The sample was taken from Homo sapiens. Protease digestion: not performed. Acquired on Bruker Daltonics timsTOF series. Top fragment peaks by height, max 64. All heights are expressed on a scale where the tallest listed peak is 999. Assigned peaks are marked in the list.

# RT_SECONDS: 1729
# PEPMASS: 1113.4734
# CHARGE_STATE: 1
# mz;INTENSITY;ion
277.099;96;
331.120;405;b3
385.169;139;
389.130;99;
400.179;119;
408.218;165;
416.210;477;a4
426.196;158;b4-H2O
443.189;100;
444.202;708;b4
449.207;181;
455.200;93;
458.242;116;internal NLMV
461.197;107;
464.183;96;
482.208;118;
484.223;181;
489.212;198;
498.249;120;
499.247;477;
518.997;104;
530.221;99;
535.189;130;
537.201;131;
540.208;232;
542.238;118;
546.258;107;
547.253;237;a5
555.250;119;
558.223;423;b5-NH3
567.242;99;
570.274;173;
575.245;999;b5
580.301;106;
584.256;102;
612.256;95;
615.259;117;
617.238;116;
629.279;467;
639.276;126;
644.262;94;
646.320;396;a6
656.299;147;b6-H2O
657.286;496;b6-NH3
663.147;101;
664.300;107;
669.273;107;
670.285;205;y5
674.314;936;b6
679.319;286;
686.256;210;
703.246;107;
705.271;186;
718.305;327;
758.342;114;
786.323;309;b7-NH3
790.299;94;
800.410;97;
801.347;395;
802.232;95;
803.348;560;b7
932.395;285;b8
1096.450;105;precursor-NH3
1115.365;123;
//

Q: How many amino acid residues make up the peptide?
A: The peptide has 9 residues.

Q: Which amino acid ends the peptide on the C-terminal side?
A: Tyrosine [Y].

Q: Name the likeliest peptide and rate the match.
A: SENLMVEEY
Confidence in the match: 0.99

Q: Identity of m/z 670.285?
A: Peak at m/z 670.285, assigned y5: the last 5 residues (MVEEY), charge 1+.

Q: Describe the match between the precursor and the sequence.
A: The mass error is -3.1 ppm, as the calculated m/z is 1113.4769.